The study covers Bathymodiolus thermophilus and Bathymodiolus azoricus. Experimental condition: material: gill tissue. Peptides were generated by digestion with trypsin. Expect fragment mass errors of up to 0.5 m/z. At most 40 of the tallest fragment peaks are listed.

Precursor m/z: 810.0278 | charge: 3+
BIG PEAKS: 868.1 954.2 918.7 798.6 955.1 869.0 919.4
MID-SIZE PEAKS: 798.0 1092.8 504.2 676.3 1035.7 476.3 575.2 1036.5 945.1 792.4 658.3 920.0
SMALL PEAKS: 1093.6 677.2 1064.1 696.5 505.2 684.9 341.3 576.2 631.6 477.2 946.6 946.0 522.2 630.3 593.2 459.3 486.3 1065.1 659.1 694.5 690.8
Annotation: y12++ (696.5), y15++ +PFV (868.1), y16++ +T (918.7), y17++ +A (954.2), y18++ +Y (1035.7), y19++ +G (1064.1), y20++ +G (1092.8), b5+ (522.2), b6+ +A (593.2), y17-H2O++ (945.1), b5-H2O+ (504.2), b7-H2O+ (676.3), b5-H2O+ isotope (505.2), b7-H2O+ isotope (677.2)
Best hit: EDGGYATPFVEATNHDDTFVSR (prob. 90%)
Elemental formula: C105H150N28O39 | Share of listed intensity explained: 62% | Bond coverage: 7 of 21 | Residues the ladder does not order: E1-D2, P8-V10, E11-R22